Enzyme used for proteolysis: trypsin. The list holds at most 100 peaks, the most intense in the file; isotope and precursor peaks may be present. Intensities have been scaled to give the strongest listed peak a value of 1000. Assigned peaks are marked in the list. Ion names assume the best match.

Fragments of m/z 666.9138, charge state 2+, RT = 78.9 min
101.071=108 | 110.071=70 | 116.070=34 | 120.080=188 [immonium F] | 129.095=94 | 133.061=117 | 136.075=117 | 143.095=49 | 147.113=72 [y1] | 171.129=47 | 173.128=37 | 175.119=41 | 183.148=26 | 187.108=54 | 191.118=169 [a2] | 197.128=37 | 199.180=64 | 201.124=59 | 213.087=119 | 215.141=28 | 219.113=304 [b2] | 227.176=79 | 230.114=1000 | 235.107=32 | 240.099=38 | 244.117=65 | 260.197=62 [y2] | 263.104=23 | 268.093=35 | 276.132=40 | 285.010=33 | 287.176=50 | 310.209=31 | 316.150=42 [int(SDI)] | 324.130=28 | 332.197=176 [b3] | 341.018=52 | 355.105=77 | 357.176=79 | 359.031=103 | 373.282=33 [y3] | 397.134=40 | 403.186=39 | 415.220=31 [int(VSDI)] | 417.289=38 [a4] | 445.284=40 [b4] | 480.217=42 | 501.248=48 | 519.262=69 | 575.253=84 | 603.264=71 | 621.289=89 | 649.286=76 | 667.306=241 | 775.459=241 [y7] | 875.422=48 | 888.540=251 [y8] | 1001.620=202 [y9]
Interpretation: AFILLTVSDIIK [0.99]
Mods: none; Elemental formula: C64H109N13O17; Calculated monoisotopic mass: 1331.8064 Da; Matched intensity: 33%; Backbone bonds with an ion: 7 of 11; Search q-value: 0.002; Cleavage: one end was not made by the enzyme